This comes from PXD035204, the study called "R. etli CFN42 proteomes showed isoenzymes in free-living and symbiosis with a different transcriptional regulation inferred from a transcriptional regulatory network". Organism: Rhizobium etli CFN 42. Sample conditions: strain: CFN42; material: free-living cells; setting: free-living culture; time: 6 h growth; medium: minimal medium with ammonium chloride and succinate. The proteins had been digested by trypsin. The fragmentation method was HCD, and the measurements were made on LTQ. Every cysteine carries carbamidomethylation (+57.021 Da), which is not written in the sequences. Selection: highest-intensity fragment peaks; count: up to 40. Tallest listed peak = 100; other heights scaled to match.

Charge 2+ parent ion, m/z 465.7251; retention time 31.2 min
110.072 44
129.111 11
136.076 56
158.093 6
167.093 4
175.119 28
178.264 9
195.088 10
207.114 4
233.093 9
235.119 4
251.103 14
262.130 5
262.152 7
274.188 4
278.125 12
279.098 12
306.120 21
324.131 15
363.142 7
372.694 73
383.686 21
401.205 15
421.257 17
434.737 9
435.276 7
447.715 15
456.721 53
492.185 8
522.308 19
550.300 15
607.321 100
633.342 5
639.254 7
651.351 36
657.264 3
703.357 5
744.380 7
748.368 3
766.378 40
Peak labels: 607.321: y5 | 372.694: y6^2 | 456.721: prec-H2O^2 | 110.072: imm H | 175.119: y1 | 306.120: b3-H2O | 421.257: y3 | 324.131: b3 | 550.300: y4 | 401.205: y7^2 | 195.088: int GH | 492.185: b5-H2O | 744.380: y6 | 363.142: b4-H2O | 639.254: b6-H2O | 158.093: y1-NH3 | 274.188: y2 | 167.093: int GH-CO | 657.264: b6
Sequence: EGHGEFVR - high
Modified residues: none
Formula: C40H59N13O13
Monoisotopic mass: 929.4355 Da
Precursor error: +0.1 ppm
Explained intensity: 59%
Bond coverage: 7 of 7
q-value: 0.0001
Residues whose order the peaks leave open: none